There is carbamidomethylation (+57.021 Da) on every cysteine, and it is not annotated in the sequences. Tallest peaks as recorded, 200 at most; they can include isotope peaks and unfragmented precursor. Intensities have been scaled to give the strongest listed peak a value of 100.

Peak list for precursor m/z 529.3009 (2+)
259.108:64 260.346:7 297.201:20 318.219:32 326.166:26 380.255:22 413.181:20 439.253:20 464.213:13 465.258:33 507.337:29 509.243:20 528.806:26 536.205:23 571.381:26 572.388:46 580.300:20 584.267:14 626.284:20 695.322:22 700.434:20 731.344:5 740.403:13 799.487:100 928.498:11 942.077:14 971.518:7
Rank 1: [Gln->pyro-Glu]-QFVEPLITK - high, 99%
Molecular formula: C51H80N10O14
Calculated mass: 1056.5855 Da
Precursor error: +1.6 ppm
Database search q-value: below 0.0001
Protein match: Large ribosomal subunit protein bL17 (rplQ, A5FN14)
Residues: 46-54
Organism: Flavobacterium johnsoniae
Measured neutral mass: 1056.587 Da
Order not shown by the fragments: Q1-F2, L6-K9
Ion assignments:
b2: 259.108
int(VEPL): 439.253
y5: 571.381
b5: 584.267
y6: 700.434
y7: 799.487

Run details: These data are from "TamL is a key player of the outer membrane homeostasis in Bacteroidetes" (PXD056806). Source organism: Flavobacterium johnsoniae. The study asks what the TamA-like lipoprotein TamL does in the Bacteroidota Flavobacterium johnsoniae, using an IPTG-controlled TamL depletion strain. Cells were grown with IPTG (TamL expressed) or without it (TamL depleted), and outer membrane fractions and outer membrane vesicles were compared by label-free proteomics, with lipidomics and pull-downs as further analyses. Digest: trypsin. Instrument for these spectra: timsTOF Pro.